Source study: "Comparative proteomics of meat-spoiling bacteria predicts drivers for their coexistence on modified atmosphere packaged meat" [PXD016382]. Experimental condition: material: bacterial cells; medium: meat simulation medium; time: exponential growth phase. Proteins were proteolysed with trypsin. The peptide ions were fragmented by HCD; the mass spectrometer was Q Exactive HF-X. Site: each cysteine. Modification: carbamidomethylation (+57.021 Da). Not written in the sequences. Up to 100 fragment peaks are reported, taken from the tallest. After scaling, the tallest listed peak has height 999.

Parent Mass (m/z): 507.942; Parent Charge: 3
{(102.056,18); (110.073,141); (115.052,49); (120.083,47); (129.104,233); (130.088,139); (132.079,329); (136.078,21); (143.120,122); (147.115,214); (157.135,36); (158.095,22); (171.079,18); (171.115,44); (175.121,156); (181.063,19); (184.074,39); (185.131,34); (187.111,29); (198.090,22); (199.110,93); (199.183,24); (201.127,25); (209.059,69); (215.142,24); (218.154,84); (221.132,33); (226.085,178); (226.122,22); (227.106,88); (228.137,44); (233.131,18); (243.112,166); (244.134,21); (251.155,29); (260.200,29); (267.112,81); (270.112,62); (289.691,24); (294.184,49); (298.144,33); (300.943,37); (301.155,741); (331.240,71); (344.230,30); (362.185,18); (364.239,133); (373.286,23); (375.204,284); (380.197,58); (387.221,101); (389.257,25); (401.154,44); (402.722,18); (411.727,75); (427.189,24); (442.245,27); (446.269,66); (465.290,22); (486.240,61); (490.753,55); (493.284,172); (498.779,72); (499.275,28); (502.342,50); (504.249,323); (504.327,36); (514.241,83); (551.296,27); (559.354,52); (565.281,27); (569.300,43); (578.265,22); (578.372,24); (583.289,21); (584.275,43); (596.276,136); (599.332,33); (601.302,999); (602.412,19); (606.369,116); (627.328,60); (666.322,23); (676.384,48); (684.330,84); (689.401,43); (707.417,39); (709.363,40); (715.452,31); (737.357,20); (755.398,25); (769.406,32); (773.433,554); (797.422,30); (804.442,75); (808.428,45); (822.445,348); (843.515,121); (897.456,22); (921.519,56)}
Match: LLHELTDVPEAER 99%
Mods: none | Chemical formula: C66H108N18O23 | Share of listed intensity explained: 50% | Stretches of unproven order: L1-H3, A11-E12
Assignments:
175.121	y1
375.204	y3
504.249	y4
601.302	y5
301.155	y5^2+
364.239	b3
493.284	b4
606.369	b5
707.417	b6
822.445	b7
411.727	b7^2+
921.519	b8
158.095	y1-17
486.240	y4-18
583.289	y5-18
584.275	y5-17
689.401	b6-18
804.442	b7-18
402.722	b7-18^2+
199.183	a2
465.290	a4
578.372	a5
199.110	int. PE-28
215.142	int. LT
227.106	int. PE
251.155	int. LH
267.112	int. HE
298.144	int. PEA
362.185	int. LHE-18
380.197	int. LHE
427.189	int. PEAE
102.056	E immonium
110.073	H immonium
Probably mixed in: NQPGDMLLK [z=2] - y1 147.115, b2 243.112, y2 260.200, y3 373.286, y4 504.327, y6 676.384, y7 773.433